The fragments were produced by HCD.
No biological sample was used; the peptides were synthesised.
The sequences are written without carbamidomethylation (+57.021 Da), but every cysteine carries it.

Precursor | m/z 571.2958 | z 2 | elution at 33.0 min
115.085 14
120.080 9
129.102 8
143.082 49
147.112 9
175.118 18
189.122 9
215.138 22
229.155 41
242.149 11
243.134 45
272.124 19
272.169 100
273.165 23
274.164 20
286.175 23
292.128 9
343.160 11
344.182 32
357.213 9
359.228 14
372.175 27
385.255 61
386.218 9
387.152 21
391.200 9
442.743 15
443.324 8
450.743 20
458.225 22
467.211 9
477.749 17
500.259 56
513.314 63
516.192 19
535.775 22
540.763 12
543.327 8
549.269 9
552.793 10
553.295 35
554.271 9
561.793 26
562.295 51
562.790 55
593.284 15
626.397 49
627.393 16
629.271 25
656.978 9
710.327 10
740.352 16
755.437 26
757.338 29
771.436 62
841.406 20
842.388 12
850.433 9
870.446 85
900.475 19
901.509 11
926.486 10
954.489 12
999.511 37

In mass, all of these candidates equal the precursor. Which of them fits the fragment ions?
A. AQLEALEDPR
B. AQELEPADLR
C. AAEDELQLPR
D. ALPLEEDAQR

Answer C: AAEDELQLPR. Ion matches (b and y): 3 for A, 2 for B, 15 for C and 2 for D.

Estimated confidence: 0.99
Annotation:
- 175.118: y1+
- 272.169: y2+
- 385.255: y3+
- 513.314: y4+
- 626.397: y5+
- 755.437: y6+
- 999.511: y8+
- 500.259: y8++
- 535.775: y9++
- 143.082: b2+
- 272.124: b3+
- 387.152: b4+
- 516.192: b5+
- 629.271: b6+
- 757.338: b7+
- 115.085: a2+
- 562.295: precursor-H2O++
- 562.790: precursor-NH3++
- 215.138: internal EL-CO
- 242.149: internal LQ
- 243.134: internal EL
Probable second peptide in the scan: VSLTFTTSER, charge 2, m/z 570.80; its peaks: y5+ 593.284, y6+ 740.352, y7+ 841.406, y8+ 954.489